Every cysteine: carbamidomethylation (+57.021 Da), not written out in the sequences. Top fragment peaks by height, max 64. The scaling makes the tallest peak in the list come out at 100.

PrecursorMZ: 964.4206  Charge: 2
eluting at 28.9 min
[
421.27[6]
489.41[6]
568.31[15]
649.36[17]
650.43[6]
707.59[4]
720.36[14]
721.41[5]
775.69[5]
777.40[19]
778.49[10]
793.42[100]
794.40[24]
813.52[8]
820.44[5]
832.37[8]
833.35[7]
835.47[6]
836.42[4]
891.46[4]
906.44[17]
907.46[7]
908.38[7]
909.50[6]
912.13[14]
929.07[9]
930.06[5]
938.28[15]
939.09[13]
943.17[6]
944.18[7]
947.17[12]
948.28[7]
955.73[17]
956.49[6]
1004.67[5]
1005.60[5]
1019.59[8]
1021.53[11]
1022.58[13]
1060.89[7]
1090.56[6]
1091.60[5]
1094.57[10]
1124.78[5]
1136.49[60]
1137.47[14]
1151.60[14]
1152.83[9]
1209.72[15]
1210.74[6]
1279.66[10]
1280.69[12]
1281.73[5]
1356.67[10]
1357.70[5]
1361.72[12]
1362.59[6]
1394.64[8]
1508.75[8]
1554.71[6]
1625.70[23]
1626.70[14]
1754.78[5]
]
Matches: {"DVYETTEALEGACGEGAR": 0.99}
Monoisotopic mass: 1926.8265 Da
Precursor mass error: +0.1 ppm
Explained intensity: 29%
Backbone bonds with an ion: 7 of 17
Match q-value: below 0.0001
Precursor neutral mass: 1926.827 Da
Marked peaks: y6 (649.36); y6 isotope (650.43); y7 (720.36); y7 isotope (721.41); y8 (777.40); y8 isotope (778.49); b7-H2O (820.44); b8-H2O (891.46); y9 (906.44); y9 isotope (907.46); prec-H2O++ (955.73); b9-H2O (1004.67); y10 (1019.59); b9 (1022.58); y11 (1090.56); b10 (1151.60); b12 (1279.66); b15 (1625.70); b15 isotope (1626.70)

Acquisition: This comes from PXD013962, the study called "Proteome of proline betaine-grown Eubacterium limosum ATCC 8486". Material from Eubacterium limosum was analysed. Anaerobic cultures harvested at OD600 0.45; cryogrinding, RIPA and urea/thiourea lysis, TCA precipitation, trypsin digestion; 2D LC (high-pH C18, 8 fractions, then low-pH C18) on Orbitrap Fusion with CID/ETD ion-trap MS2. Conditions of this sample: strain: ATCC 8486; material: cells; medium: defined medium with 50 mM proline betaine; treatment: growth substrate proline betaine. Peptides were produced with trypsin as the protease. The mass spectrometer used for acquisition was Orbitrap Fusion. Fragment m/z values are accurate only to about 0.5.